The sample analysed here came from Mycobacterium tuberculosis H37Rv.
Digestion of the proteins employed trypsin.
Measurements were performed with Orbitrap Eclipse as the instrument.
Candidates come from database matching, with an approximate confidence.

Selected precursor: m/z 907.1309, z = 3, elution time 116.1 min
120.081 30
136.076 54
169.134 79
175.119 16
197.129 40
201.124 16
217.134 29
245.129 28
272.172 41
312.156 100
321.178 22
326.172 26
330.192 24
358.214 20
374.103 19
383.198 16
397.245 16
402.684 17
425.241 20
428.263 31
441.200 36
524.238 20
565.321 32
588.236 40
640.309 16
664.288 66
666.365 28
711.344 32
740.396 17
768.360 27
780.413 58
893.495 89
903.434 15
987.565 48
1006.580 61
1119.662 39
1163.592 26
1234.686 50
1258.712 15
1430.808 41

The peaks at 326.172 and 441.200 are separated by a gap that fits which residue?
Subtraction gives 115.028, which matches the residue mass of aspartate (D) (115.027).

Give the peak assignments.
175.119: y1, 272.172: y2, 428.263: y4, 565.321: y5, 666.365: y6, 780.413: y7, 893.495: y8, 1006.580: y9, 1119.662: y10, 1234.686: y11, 1430.808: y13, 197.129: b2, 326.172: b3, 441.200: b4, 588.236: b5, 524.238: b5-CH4SO, 768.360: b7-CH4SO, 169.134: a2, 217.134: int PF-CO, 245.129: int PF, 312.156: int PVD, 358.214: int PFL, 425.241: int PVDI, 120.081: F immonium

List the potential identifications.
1. PVEDM[Oxidation]PFLADGTPVDIILNTHGVPR: high

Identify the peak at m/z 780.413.
Identity of m/z 780.413: y7 - the last 7 residues (NTHGVPR), charge 1+.